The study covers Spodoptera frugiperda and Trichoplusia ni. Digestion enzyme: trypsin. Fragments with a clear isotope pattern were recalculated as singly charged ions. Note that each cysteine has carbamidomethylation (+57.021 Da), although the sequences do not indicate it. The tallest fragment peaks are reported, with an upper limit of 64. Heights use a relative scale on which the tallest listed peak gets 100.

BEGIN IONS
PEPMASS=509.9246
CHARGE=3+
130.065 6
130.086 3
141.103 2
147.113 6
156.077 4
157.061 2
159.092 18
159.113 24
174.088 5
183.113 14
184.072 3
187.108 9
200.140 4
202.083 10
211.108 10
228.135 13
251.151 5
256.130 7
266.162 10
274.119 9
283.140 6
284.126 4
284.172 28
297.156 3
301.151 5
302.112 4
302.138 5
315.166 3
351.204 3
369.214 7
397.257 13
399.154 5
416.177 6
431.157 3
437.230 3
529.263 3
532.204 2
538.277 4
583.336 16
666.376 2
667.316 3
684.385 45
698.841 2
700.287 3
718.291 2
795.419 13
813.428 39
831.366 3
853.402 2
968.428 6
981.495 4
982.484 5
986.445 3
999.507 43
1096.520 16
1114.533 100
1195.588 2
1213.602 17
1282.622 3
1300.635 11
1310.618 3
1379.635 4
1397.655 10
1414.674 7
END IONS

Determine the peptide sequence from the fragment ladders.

In neutral form, the 3+ precursor at m/z 509.9246 has a mass of 1526.752 Da.

y ladder (C-terminus first), start = water + proton (19.018):
y1 147.113: +128.095 = K
y2 284.172: +137.059 = H
y3 397.257: +113.085 = L/I
y4 583.336: +186.079 = W
y5 684.385: +101.049 = T
y6 813.428: +129.043 = E
y7 999.507: +186.079 = W
y8 1114.533: +115.026 = D
y9 1213.602: +99.069 = V
y10 1300.635: +87.033 = S
y11 1414.674: +114.039 = N
From: last y ion; to: whole peptide (MH+); difference: 113.09 = L/I

b ions: N-terminus first, starting mass one proton (1.007):
b2 228.135: +227.128 = a gap that may be A + R, or L/I + N, or Q + V (this step gives no order)
b3 315.166: +87.031 = S
b5 529.263: +214.097 = a gap that may be D + V (this step gives no order)

The sequence assigned to this spectrum is LNSVDWETWLHK, and its computed mass is 1526.752 Da. The ladders do not distinguish L from I.

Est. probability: 99%
Matched peaks:
y1	147.11
y2	284.17
y3	397.26
y4	583.34
y5	684.39
y6	813.43
y7	999.51
y8	1114.53
y9	1213.60
y10	1300.64
y11	1414.67
b2	228.14
b3	315.17
b5	529.26
y1-NH3	130.09
y2-H2O	266.16
y5-H2O	666.38
y6-H2O	795.42
y7-H2O	981.50
y7-NH3	982.48
y8-H2O	1096.52
y9-H2O	1195.59
y10-H2O	1282.62
y11-NH3	1397.66
y11-H2O++	698.84
b2-NH3	211.11
b3-H2O	297.16
a2	200.14
int SV-CO	159.11
int NS-CO	174.09
int NS-H2O	184.07
int SV	187.11
int NS	202.08
int LH	251.15
int DW-CO	274.12
int NSV-H2O	283.14
int SVD-H2O	284.13
int NSV	301.15
int DW	302.11
int SVD	302.14
int NSVD	416.18
int DWE	431.16
int WLH	437.23
int DWET	532.20
int TWLH	538.28
immonium W	159.09